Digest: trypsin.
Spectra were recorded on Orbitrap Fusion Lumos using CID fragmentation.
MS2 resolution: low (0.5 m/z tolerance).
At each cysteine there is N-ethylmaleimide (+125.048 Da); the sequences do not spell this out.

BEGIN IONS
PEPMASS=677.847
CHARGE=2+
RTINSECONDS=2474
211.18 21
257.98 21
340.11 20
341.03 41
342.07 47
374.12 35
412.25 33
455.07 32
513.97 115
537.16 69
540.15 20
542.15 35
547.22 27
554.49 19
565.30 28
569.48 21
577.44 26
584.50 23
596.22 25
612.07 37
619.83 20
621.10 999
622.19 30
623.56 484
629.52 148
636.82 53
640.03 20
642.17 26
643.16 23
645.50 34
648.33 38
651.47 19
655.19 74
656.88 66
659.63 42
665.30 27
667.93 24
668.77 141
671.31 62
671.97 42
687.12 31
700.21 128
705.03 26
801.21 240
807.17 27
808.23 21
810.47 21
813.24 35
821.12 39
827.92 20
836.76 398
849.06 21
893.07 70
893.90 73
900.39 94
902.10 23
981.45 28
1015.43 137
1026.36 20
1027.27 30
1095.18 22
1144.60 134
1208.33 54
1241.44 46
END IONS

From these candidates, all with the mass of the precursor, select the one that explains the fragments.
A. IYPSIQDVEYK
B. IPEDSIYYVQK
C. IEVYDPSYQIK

Candidate B. Looking at matched b and y ions, we get 6 for A, 16 for B and 6 for C.

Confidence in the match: 99%
Peak labels:
y2-17: 257.98
b3: 340.11
y3: 374.12
b4: 455.07
y4: 537.16
b5: 542.15
y10^2+: 621.10
b6: 655.19
precursor-18^2+: 668.77
y5: 700.21
b7-17: 801.21
y6: 813.24
y7: 900.39
b8: 981.45
y8: 1015.43
y9: 1144.60
b10: 1208.33
y10: 1241.44